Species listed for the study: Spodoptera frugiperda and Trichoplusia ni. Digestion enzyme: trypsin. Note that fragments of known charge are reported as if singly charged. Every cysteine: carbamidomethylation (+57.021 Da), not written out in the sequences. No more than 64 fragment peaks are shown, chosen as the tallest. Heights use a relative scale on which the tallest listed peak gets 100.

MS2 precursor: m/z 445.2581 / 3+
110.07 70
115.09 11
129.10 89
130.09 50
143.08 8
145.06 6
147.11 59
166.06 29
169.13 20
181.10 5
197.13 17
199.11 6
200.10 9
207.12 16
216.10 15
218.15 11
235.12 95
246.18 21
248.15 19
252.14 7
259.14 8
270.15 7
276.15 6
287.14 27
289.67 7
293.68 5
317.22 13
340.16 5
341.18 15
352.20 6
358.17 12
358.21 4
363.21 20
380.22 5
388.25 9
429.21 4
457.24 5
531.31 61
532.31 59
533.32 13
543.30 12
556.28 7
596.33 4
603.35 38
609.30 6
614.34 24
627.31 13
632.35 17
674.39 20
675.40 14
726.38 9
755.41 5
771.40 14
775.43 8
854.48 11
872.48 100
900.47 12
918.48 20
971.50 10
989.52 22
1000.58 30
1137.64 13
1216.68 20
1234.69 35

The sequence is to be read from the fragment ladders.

At charge 3+, a precursor m/z of 445.2581 gives a neutral mass of 1332.752 Da.

Reading from the C-terminal end, the y series starts at water plus a proton (19.018):
y1 147.11: +128.09 = K
y2 246.18: +99.07 = V
y3 317.22: +71.04 = A
y4 388.25: +71.03 = A
y6 532.31: +144.06 = possibly G + S
y7 603.35: +71.04 = A
y8 674.39: +71.04 = A
y9 775.43: +101.04 = T
y10 872.48: +97.05 = P
y11 1000.58: +128.10 = K
y12 1137.64: +137.06 = H
y13 1234.69: +97.05 = P
From the end of the y ladder to the whole peptide (MH+): 99.07 = V

Partial sequence: VPHKPTAA<gap 144.06>AAVK.

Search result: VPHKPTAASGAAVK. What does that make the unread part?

144.06: SG, 144.053 by calculation
Peptide mass: 1332.751 Da (calculated).

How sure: 99%
Interpreted peaks: y10 (872.48) | int. PH (235.12) | y1-H2O (129.10) | imm(H) (110.07) | y1 (147.11) | y6 (532.31) | y1-NH3 (130.09) | y7 (603.35) | y13 (1234.69) | y11 (1000.58) | int. AASG (287.14) | y2 (246.18) | y13-H2O (1216.68) | y8 (674.39) | a2 (169.13) | int. PHK (363.21) | b2 (197.13) | int. PHKPTA (632.35) | int. PH-CO (207.12) | int. ASG (216.10) | int. PTAA (341.18) | y12 (1137.64) | y3 (317.22) | y10-H2O (854.48) | int. AA-CO (115.09) | y4 (388.25) | int. GAA (200.10) | int. AA (143.08) | y9 (775.43) | int. PTA-H2O (252.14) | int. PTA (270.15) | int. SG (145.06) | int. PT (199.11) | int. PT-H2O (181.10)